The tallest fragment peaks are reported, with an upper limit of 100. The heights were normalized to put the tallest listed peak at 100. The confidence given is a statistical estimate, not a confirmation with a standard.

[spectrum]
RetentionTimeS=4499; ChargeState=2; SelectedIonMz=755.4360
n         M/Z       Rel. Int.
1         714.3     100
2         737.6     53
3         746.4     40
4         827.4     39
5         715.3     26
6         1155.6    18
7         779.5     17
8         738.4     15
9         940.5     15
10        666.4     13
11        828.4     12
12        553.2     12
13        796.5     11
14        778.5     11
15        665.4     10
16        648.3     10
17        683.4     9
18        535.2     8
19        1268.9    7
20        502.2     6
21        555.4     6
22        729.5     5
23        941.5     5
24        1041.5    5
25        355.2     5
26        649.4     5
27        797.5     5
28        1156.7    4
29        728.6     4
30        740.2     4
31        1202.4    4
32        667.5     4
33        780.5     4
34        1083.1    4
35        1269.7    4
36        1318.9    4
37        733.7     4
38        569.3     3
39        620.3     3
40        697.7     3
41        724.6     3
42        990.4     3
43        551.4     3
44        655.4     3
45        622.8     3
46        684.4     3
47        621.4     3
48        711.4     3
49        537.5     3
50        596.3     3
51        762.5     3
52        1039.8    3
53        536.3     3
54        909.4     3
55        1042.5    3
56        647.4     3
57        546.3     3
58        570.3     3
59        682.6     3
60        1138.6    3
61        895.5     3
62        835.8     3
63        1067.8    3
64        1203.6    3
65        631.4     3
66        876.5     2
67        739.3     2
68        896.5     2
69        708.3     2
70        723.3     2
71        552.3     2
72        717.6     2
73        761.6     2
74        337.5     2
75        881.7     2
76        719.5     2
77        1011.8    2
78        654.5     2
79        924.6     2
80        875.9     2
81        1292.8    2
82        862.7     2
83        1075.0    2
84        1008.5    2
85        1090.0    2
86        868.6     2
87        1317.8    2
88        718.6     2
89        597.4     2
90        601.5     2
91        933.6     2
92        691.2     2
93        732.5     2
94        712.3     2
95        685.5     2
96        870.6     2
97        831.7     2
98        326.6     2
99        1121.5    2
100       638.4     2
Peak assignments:
- y4+, 502.2
- y6+, 714.3
- y7+, 827.4
- y8+, 940.5
- y10+, 1155.6
- b3+, 355.2
- b6+, 683.4
- b7+, 796.5
- b9+, 1008.5
- y10-NH3+, 1138.6
- b5-NH3+, 553.2
- b6-H2O+, 665.4
- b6-NH3+, 666.4
- b7-H2O+, 778.5
- b7-NH3+, 779.5
- b8-NH3+, 876.5
- a6+, 655.4
- precursor-H2O++, 746.4
- b6-NH3+ isotope, 667.5
- b6+ isotope, 684.4
- y6+ isotope, 715.3
- b7-NH3+ isotope, 780.5
- b7+ isotope, 797.5
- y7+ isotope, 828.4
- y8+ isotope, 941.5
- y10+ isotope, 1156.7
Putative IDs:
  QLINTLIPDIVDR (confidence 0.99)
Mods: none
Monoisotopic mass: 1508.8562 Da
Error: +0.8 ppm
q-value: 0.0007
Residues whose order the peaks leave open: Q1-I3, N4-T5, P8-D9, I10-R13

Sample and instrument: The enzyme used for digestion was trypsin. Run on LTQ Orbitrap Velos, fragmented with CID. Low-resolution MS/MS; allow 0.5 m/z on fragment masses.